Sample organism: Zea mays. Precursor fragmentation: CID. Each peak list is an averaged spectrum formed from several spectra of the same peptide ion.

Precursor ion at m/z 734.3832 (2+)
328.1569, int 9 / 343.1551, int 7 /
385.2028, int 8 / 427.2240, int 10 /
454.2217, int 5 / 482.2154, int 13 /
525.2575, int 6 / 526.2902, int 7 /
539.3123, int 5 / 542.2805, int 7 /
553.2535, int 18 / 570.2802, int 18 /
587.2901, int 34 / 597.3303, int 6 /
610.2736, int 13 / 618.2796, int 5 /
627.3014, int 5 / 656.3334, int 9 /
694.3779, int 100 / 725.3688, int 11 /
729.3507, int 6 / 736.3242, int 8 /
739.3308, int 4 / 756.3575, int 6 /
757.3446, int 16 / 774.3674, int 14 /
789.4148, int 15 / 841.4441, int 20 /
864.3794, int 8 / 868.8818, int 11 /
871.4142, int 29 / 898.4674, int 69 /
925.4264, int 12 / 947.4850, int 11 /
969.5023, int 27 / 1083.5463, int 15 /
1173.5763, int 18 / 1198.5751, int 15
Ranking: {"GVLDNAGFPAVVTAH": "almost certain, 99%"}
Mods: none
Monoisotopic mass: 1466.7518 Da
Explained intensity: 78%
Cleavages seen: 11 of 14
Order not shown by the fragments: G1-V2, T13-H15
Assigned peaks: 694.3779: y7; 898.4674: y9; 871.4142: b9; 969.5023: y10; 841.4441: y8; 553.2535: b6-NH3; 570.2802: b6; 757.3446: b8-NH3; 1083.5463: y11; 1198.5751: y12; 774.3674: b8; 610.2736: b7-NH3; 482.2154: b5-NH3; 925.4264: b10-NH3; 725.3688: p-H2O 2+; 427.2240: y4; 656.3334: y13 2+; 328.1569: y3; 385.2028: b4; 343.1551: internal-LDN; 526.2902: y5; 542.2805: y11 2+; 756.3575: b8-H2O; 597.3303: y6; 627.3014: b7; 539.3123: internal-PAVVTA